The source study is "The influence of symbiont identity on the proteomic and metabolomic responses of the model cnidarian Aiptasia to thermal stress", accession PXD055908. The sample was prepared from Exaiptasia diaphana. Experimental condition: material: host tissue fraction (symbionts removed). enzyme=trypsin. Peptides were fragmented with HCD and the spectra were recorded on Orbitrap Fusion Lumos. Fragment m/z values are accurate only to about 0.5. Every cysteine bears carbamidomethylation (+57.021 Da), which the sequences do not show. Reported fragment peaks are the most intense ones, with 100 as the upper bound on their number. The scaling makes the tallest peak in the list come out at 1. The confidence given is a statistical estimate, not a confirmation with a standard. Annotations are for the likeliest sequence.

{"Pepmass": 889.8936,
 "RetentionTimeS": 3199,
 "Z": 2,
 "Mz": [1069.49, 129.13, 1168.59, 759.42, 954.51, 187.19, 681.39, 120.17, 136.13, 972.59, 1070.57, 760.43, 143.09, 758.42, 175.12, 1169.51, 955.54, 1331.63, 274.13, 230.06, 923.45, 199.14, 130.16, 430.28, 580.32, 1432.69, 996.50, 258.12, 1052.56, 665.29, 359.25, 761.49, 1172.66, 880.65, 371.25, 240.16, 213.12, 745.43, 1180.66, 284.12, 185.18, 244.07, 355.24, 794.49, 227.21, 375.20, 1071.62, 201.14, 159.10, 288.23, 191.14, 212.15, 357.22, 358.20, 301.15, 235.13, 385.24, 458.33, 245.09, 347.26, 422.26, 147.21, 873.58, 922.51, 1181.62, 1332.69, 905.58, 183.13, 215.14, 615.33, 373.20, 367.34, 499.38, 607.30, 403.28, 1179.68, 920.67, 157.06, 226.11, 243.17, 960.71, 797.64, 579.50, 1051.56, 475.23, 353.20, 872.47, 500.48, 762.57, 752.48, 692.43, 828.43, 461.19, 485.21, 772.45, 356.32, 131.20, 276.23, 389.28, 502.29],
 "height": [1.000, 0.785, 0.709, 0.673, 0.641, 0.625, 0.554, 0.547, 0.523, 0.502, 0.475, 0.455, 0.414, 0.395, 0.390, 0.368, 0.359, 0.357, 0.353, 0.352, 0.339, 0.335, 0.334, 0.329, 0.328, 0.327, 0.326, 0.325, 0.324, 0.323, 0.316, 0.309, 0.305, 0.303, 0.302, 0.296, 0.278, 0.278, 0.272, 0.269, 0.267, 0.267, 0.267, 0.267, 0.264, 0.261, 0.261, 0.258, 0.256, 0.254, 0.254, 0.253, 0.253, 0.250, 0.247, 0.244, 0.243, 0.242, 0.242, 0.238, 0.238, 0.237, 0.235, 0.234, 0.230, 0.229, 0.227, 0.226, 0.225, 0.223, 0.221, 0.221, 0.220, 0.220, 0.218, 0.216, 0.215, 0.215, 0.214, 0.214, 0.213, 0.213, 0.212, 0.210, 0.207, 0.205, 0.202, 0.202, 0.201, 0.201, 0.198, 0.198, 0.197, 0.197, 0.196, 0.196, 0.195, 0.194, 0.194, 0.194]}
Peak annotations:
175.12 y1 +R
422.26 y3 +SC
580.32 y5 +SA
681.39 y6 +T
794.49 y7 +L
954.51 y8 +C
1069.49 y9 +D
1168.59 y10 +V
1331.63 y11 +Y
1432.69 y12 +T
347.26 b3 +AFQ
475.23 y4-H2O
201.14 b2-H2O
430.28 b4-H2O
692.43 b6-H2O
191.14 a2
120.17 Imm-F
136.13 Imm-Y
955.54 y8 iso1
1070.57 y9 iso1
1169.51 y10 iso1
1332.69 y11 iso1
Peptide candidates:
1. AFQTYVDCLTSASCR, 0.99
Modified residues: only the fixed ones; Elemental formula: C74H115N21O26S2; Calculated monoisotopic mass: 1777.7764 Da; Intensity explained: 29%; Backbone bonds with an ion: 10 of 14; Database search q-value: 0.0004; Protein match: Secreted protein (A0A913WZD0); Protein positions: 64-78; Protein's organism: Exaiptasia diaphana; Residues the ladder does not order: A1-Q3, S11-A12, S13-C14